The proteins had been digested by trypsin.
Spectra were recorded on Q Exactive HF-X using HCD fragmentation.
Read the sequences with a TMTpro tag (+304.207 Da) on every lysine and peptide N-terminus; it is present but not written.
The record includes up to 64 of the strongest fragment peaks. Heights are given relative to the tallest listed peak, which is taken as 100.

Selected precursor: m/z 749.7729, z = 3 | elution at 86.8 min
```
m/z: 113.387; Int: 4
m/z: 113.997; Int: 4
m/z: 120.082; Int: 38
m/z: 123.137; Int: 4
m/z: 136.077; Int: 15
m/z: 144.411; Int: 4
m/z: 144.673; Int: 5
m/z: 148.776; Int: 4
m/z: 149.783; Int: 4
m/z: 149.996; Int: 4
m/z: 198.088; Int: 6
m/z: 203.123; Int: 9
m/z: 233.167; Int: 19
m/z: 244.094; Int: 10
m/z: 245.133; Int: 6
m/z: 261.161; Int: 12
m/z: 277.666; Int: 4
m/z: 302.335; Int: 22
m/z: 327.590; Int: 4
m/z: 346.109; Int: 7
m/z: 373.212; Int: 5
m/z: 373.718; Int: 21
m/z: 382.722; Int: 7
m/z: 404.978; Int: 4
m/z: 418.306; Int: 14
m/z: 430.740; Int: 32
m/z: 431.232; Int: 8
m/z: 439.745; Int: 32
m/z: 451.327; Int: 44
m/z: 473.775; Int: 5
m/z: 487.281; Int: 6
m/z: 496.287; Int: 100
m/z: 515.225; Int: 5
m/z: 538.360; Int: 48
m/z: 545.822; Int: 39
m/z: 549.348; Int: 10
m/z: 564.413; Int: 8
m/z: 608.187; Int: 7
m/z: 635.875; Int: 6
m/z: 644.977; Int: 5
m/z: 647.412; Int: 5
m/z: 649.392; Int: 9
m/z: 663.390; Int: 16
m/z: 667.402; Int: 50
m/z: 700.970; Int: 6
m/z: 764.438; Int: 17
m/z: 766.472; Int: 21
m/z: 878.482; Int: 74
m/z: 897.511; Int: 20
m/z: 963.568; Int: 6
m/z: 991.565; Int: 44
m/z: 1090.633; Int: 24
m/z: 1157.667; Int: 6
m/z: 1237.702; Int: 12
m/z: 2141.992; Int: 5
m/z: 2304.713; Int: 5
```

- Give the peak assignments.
    451.327 y1 +K
  538.360 y2 +S
  667.402 y3 +E
  766.472 y4 +V
  897.511 y5 +M
  1157.667 y7 +FI
  418.306 b1 +L
  549.348 b2 +M
  663.390 b3 +N
  764.438 b4 +T
  878.482 b5 +N
  991.565 b6 +L
  1090.633 b7 +V
  1237.702 b8 +F
  649.392 y3-H2O
  963.568 a6
  233.167 int. FI-CO
  245.133 int. IM
  261.161 int. FI
  120.082 imm F

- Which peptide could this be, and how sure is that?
    LMNTNLVFIMVESK [very high]